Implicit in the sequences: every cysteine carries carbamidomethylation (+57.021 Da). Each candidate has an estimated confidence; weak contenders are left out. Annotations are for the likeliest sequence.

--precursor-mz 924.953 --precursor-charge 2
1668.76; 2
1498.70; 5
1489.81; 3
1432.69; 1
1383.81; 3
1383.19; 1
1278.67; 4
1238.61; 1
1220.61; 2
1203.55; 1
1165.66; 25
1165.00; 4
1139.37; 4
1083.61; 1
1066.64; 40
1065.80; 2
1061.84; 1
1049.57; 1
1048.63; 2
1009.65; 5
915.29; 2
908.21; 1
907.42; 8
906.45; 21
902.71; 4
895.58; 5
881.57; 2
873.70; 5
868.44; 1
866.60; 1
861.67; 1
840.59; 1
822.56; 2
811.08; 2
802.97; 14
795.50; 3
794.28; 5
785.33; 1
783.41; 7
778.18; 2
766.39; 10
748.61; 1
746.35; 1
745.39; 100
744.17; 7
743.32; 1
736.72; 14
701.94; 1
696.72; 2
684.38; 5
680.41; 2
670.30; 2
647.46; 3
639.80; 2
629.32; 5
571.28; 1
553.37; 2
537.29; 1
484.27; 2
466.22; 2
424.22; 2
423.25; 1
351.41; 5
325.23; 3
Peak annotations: 351.41: y3, 466.22: y4, 629.32: y5, 639.80: y11 2+, 684.38: b6, 736.72: y13-H2O 2+, 745.39: y13 2+, 766.39: y6 or b7-NH3, 783.41: b7, 802.97: y14 2+, 895.58: y7, 1009.65: y8, 1066.64: y9, 1083.61: b10, 1165.66: y10, 1220.61: b11, 1278.67: y11, 1383.81: b12, 1489.81: y13, 1498.70: b13, 1668.76: b15
Best hit: IMDPNIVGNEHYDVAR(+6) (confidence 99%)
Mods: a heavy SILAC label on R16 | Calculated monoisotopic mass: 1847.8932 Da | Taxon: Mus musculus | Order taken from the database: I1-M2, P4-N5, V14-A15

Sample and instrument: Source species: Mus musculus. Conditions of this sample: strain: TtT/GF; material: cultured cells; silac mix: vehicle (light) and TGFβ (heavy); fraction: fraction 3. Digestion was done with trypsin. Analysis was carried out on LTQ Orbitrap. Expect fragment mass errors of up to 0.5 m/z.